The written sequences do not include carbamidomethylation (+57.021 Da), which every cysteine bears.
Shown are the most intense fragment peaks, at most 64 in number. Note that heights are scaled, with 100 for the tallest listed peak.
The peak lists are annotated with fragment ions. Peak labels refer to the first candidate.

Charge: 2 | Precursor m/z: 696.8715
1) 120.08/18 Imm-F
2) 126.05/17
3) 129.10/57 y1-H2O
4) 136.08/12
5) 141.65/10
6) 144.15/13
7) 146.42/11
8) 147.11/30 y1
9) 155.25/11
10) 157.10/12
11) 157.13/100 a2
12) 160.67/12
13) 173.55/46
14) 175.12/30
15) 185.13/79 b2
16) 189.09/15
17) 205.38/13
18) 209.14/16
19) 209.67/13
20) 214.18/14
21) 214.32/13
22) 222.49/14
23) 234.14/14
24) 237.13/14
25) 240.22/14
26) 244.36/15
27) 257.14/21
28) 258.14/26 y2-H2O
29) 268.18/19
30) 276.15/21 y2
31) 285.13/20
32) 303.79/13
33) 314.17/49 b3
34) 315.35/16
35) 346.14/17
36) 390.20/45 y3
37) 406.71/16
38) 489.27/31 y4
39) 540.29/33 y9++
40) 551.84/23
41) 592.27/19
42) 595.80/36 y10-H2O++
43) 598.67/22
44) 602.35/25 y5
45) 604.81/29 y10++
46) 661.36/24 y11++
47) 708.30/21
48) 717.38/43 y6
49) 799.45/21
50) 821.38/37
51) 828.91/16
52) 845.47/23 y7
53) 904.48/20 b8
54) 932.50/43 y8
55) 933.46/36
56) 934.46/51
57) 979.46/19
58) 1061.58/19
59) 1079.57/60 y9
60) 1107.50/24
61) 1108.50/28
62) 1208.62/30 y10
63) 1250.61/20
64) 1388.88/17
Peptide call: ALEFSKDIVNEK 99%
PTMs: none
Monoisotopic mass: 1391.7296 Da
Share of listed intensity explained: 50%
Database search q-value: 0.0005
Order taken from the database: none

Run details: Digest: trypsin. The instrument used was Orbitrap Fusion.